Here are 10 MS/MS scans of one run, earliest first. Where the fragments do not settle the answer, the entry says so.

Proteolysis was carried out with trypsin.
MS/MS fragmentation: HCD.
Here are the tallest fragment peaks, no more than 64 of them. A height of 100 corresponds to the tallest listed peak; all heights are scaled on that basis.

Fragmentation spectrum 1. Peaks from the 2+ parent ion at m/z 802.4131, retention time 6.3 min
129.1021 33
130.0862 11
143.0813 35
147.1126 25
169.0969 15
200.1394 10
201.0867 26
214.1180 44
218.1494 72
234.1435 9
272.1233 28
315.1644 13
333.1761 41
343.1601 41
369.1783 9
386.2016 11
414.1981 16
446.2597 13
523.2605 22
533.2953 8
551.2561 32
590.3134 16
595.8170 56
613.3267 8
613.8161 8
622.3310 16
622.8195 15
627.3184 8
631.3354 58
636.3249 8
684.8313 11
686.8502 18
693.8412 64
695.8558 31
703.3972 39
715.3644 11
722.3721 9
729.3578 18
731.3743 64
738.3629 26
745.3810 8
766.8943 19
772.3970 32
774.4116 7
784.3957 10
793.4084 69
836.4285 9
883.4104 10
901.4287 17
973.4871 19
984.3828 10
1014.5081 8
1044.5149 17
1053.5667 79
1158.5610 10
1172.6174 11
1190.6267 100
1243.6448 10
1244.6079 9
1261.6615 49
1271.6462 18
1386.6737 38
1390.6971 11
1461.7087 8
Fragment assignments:
mz,ion
147.1126,y1
631.3354,y6
973.4871,y10
200.1394,b2
386.2016,b4
1158.5610,b12
1271.6462,b13
636.3249,b13^2
129.1021,y1-H2O
130.0862,y1-NH3
315.1644,y3-NH3
613.3267,y6-H2O
1386.6737,y14-NH3
693.8412,y14-NH3^2
369.1783,b4-NH3
627.3184,b13-H2O^2
793.4084,precursor-NH3^2
272.1233,internal DGV
343.1601,internal ADGV
414.1981,internal DLGQ
Candidate: AKADMIADGVADLGQK with an M+1 precursor
Estimated probability: 55%
Alternatives: none of these (prob. 45%)

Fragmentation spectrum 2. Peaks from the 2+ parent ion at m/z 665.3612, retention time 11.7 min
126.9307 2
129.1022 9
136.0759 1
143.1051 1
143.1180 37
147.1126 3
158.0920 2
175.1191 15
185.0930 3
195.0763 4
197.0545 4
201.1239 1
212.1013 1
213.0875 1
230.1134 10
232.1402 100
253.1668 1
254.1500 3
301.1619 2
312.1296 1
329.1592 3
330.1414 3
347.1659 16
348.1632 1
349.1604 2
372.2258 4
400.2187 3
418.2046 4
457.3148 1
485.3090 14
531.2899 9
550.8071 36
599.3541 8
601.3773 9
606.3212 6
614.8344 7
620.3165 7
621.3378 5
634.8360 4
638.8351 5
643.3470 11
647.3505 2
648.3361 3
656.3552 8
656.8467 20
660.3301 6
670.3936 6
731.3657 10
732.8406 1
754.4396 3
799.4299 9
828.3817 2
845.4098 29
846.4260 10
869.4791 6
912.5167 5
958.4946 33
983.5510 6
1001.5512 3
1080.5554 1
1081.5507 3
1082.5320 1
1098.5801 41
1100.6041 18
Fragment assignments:
mz,ion
175.1191,y1
232.1402,y2
347.1659,y3
418.2046,y4
531.2899,y5
660.3301,y6
731.3657,y7
845.4098,y8
958.4946,y9
599.3541,b5
670.3936,b6
799.4299,b7
400.2187,b7^2
912.5167,b8
983.5510,b9
1098.5801,b10
158.0920,y1-NH3
330.1414,y3-NH3
828.3817,y8-NH3
1081.5507,b10-NH3
656.3552,precursor-H2O^2
656.8467,precursor-NH3^2
201.1239,internal SL
Candidate: KRSLNAELAN[+0.9840]GR
Estimated probability: 90%
Monoisotopic mass: 1328.7161 Da
Cleavages seen: 9 of 11

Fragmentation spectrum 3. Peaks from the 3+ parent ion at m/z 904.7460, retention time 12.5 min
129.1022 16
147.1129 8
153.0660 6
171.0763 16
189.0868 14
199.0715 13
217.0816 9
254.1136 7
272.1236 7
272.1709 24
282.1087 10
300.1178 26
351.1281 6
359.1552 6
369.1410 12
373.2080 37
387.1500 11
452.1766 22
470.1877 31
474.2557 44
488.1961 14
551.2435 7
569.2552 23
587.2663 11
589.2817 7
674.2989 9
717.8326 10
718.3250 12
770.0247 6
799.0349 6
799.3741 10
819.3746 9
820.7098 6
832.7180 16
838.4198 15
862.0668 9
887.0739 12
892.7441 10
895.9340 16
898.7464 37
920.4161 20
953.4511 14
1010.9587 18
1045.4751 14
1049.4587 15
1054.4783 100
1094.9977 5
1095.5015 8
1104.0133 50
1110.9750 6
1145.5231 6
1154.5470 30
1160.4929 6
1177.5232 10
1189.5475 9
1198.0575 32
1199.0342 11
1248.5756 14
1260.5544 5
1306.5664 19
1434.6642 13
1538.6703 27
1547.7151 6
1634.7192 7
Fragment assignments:
mz,ion
147.1129,y1
373.2080,y3
474.2557,y4
589.2817,y5
718.3250,y6
819.3746,y7
920.4161,y8
1049.4587,y9
1177.5232,y10
1306.5664,y11
1434.6642,y12
717.8326,y12^2
838.4198,y14^2
895.9340,y15^2
953.4511,y16^2
1010.9587,y17^2
1054.4783,y18^2
1104.0133,y19^2
1154.5470,y20^2
1198.0575,y21^2
799.0349,y21^3
1248.5756,y22^2
832.7180,y22^3
217.0816,b2
129.1022,y1-H2O
1160.4929,y10-NH3
1045.4751,y18-H2O^2
1094.9977,y19-H2O^2
1095.5015,y19-NH3^2
1145.5231,y20-H2O^2
1189.5475,y21-NH3^2
199.0715,b2-H2O
300.1178,b3-H2O
387.1500,b4-H2O
488.1961,b5-H2O
587.2663,b6-H2O
674.2989,b7-H2O
1260.5544,b12-H2O
1110.9750,b20-H2O^2
189.0868,a2
898.7464,precursor-H2O^3
359.1552,internal DDK
799.3741,y21^3 isotope
Candidate: ESTSTVSDDDKIKEQETTEDTPEK
Estimated probability: 75%
Alternatives: none of these (prob. 25%)

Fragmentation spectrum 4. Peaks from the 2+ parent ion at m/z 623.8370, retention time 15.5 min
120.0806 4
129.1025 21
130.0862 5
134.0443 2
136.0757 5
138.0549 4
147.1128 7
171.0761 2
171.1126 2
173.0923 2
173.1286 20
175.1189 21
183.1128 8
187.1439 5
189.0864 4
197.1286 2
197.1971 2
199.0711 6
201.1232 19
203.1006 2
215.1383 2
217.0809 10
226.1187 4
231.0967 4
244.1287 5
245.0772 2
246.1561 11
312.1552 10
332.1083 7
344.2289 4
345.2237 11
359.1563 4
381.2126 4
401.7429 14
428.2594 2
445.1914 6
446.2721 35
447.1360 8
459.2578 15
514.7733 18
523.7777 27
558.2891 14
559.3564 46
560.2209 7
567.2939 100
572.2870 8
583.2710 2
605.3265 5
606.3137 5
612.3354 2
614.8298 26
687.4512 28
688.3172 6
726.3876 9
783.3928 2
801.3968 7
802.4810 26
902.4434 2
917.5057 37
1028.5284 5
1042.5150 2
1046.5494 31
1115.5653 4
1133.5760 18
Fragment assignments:
mz,ion
175.1189,y1
246.1561,y2
345.2237,y3
446.2721,y4
559.3564,y5
687.4512,y6
344.2289,y6^2
802.4810,y7
401.7429,y7^2
917.5057,y8
459.2578,y8^2
1046.5494,y9
523.7777,y9^2
1133.5760,y10
567.2939,y10^2
201.1232,b2
445.1914,b4
560.2209,b5
688.3172,b6
801.3968,b7
902.4434,b8
428.2594,y4-H2O
1028.5284,y9-H2O
514.7733,y9-H2O^2
1115.5653,y10-H2O
558.2891,y10-H2O^2
183.1128,b2-H2O
312.1552,b3-H2O
783.3928,b7-H2O
173.1286,a2
614.8298,precursor-H2O^2
171.1126,internal VA
187.1439,internal LT-CO
189.0864,internal SE-CO
197.1286,internal LT-H2O
199.0711,internal SE-H2O
215.1383,internal LT
217.0809,internal SE
244.1287,internal DK
245.0772,internal ED
332.1083,internal SED
359.1563,internal DDK
447.1360,internal SEDD
Candidate: LSEDDKLTVAR
Estimated probability: 99%
Monoisotopic mass: 1245.6565 Da
Cleavages seen: 10 of 10

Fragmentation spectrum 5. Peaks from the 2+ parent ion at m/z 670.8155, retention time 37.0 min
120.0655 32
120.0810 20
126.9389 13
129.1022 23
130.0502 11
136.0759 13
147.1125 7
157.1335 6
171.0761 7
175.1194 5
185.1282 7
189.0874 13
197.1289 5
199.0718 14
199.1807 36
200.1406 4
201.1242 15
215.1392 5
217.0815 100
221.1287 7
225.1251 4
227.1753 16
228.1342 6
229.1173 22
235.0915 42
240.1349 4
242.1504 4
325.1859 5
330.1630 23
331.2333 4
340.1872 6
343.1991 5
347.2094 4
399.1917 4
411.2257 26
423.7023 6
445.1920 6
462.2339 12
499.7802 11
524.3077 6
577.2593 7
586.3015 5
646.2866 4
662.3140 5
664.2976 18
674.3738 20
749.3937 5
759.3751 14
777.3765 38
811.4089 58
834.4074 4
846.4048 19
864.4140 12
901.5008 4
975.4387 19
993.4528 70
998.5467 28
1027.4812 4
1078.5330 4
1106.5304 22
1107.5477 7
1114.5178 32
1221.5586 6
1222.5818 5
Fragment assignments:
mz,ion
120.0655,y1
235.0915,y2
200.1406,b2
347.2094,b3
462.2339,b4
577.2593,b5
664.2976,b6
777.3765,b7
864.4140,b8
993.4528,b9
1106.5304,b10
1221.5586,b11
217.0815,y2-H2O
330.1630,y3-H2O
646.2866,b6-H2O
759.3751,b7-H2O
846.4048,b8-H2O
423.7023,b8-H2O^2
975.4387,b9-H2O
662.3140,precursor-NH3^2
201.1242,internal SI
229.1173,internal LD
445.1920,internal SELD
120.0810,Imm-F
Candidate: KAFDDSISELDT
Estimated probability: 99%
Monoisotopic mass: 1339.6143 Da
Cleavages seen: 10 of 11

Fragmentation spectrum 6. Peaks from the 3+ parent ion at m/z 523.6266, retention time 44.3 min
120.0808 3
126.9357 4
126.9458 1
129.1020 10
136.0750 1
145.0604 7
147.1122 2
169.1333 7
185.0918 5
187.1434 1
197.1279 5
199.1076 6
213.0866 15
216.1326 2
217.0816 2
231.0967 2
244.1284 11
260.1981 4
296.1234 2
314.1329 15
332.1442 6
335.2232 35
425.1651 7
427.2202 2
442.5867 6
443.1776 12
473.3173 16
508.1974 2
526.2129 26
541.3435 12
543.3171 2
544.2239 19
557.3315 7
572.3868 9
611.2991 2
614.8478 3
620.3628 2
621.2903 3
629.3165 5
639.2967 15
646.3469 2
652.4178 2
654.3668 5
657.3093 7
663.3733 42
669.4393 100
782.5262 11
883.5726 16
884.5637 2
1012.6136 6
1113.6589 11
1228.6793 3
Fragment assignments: no assignments
Candidate: none found

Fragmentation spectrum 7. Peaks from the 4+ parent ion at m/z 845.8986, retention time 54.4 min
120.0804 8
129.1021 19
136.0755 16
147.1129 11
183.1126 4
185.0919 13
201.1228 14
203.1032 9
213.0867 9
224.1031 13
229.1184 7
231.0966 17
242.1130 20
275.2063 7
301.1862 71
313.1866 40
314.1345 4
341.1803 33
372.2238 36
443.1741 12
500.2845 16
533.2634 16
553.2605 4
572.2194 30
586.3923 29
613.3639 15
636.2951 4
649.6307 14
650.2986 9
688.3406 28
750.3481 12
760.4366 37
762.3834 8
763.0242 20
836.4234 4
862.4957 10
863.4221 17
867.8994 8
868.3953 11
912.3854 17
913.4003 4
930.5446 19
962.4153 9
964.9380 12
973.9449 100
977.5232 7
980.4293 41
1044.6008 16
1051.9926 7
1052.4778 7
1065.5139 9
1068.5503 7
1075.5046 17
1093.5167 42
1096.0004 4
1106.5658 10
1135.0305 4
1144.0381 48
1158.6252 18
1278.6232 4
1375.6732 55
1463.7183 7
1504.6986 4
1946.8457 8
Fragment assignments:
mz,ion
147.1129,y1
275.2063,y2
586.3923,y5
862.4957,y7
977.5232,y8
1106.5658,y9
1278.6232,y11
1375.6732,y12
688.3406,y12^2
1504.6986,y13
867.8994,y15^2
973.9449,y17^2
649.6307,y17^3
1051.9926,y19^2
1144.0381,y21^2
763.0242,y21^3
231.0966,b2
980.4293,b10
1093.5167,b11
129.1021,y1-H2O
964.9380,y17-H2O^2
1135.0305,y21-H2O^2
213.0867,b2-H2O
314.1345,b3-H2O
962.4153,b10-H2O
1075.5046,b11-H2O
203.1032,a2
1065.5139,a11
185.0919,internal PS
224.1031,internal PSG-H2O
242.1130,internal PSG
341.1803,internal PSGV
443.1741,internal PDTE
553.2605,internal PSGVPD
572.2194,internal PDTEE
120.0804,Imm-F
136.0755,Imm-Y
868.3953,y15^2 isotope
Candidate: TETKEGGYGGLPSGVPDTEEPGDEDFEPTIKK with an M+1 precursor
Estimated probability: 90%
Monoisotopic mass: 3378.5627 Da
Cleavages seen: 15 of 31

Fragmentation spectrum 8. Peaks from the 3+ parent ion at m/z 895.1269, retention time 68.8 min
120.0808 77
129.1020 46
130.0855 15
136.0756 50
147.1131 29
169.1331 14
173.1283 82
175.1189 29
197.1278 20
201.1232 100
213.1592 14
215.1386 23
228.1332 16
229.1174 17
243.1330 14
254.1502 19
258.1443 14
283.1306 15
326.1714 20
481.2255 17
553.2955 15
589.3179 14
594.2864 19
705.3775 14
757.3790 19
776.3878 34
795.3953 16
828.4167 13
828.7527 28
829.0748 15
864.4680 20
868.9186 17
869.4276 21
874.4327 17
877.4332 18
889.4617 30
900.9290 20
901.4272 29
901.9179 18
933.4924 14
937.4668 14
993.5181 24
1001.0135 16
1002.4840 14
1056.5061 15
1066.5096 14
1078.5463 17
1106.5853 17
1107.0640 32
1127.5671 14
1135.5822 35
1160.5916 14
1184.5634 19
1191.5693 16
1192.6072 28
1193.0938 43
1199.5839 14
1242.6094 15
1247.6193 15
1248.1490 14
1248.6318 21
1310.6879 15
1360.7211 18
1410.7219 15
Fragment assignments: no assignments
Candidate: no reliable match

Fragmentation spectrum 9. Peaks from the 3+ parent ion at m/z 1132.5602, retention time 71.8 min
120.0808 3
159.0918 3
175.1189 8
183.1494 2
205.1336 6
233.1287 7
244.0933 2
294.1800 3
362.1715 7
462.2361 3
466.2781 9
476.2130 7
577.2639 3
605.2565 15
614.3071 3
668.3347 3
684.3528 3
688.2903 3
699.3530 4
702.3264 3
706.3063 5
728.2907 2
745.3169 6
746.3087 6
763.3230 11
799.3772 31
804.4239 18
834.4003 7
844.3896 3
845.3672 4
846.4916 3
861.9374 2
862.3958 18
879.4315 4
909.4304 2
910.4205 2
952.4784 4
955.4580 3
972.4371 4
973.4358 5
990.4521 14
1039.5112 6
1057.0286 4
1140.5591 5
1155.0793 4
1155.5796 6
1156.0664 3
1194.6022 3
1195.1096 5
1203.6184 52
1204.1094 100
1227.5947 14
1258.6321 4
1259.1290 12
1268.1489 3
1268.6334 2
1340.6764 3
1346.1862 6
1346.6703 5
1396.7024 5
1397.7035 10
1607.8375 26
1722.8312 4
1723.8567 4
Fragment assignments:
mz,ion
175.1189,y1
466.2781,y3
668.3347,y5
952.4784,y8
1039.5112,y9
1140.5591,y10
1227.5947,y11
614.3071,y11^2
1340.6764,y12
1397.7035,y13
699.3530,y13^2
1607.8375,y15
804.4239,y15^2
861.9374,y16^2
1057.0286,y19^2
1155.0793,y21^2
1203.6184,y22^2
362.1715,b3
476.2130,b4
605.2565,b5
706.3063,b6
763.3230,b7
862.3958,b8
990.4521,b9
1194.6022,y22-H2O^2
1258.6321,y23-H2O^2
1259.1290,y23-NH3^2
688.2903,b6-H2O
745.3169,b7-H2O
844.3896,b8-H2O
845.3672,b8-NH3
972.4371,b9-H2O
973.4358,b9-NH3
577.2639,a5
834.4003,a8
244.0933,internal NE
294.1800,internal PPV
684.3528,internal PPVGFW
702.3264,internal PVGFWD
120.0808,Imm-F
159.0918,Imm-W
1155.5796,y21^2 isotope
1195.1096,y22-H2O^2 isotope
Candidate: AFE[+14.0157]NETGVQPPVGFWDPLGLSTSGNLSDYKR
Estimated probability: 45%
Alternatives: none of these (prob. 55%)

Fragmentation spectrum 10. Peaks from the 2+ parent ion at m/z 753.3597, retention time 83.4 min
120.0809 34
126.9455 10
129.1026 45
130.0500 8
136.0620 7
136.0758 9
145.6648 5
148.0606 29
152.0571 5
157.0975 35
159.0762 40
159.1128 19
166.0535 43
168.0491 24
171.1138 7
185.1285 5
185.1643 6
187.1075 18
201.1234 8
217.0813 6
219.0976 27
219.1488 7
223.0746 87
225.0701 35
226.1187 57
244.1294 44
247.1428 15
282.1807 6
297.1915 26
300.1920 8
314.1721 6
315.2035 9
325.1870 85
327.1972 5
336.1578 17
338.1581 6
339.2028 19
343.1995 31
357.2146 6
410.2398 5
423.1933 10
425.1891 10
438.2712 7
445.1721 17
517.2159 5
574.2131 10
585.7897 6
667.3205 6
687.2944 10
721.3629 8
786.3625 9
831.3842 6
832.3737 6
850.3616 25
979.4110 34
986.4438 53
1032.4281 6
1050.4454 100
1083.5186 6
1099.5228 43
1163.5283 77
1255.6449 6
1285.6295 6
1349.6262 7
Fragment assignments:
mz,ion
166.0535,y1
223.0746,y2
336.1578,y3
423.1933,y4
574.2131,y5
687.2944,y6
850.3616,y7
979.4110,y8
1050.4454,y9
1163.5283,y10
1349.6262,y12
157.0975,b2
244.1294,b3
343.1995,b4
1083.5186,b10
159.0762,y2-CH4SO
786.3625,y7-CH4SO
986.4438,y9-CH4SO
1032.4281,y9-H2O
1099.5228,y10-CH4SO
1285.6295,y12-CH4SO
226.1187,b3-H2O
325.1870,b4-H2O
438.2712,b5-H2O
129.1026,a2
315.2035,a4
721.3629,precursor-CH4SO^2
159.1128,internal VS-CO
171.1138,internal LG
185.1285,internal IA
187.1075,internal VS
201.1234,internal SL
282.1807,internal SVI-H2O
300.1920,internal SVI
314.1721,internal IAE
136.0758,Imm-Y
Candidate: GVSVIAEYLESLGM[+15.9949] plus a sodium ion in place of a proton (+21.982 Da), site not determined
Estimated probability: 90%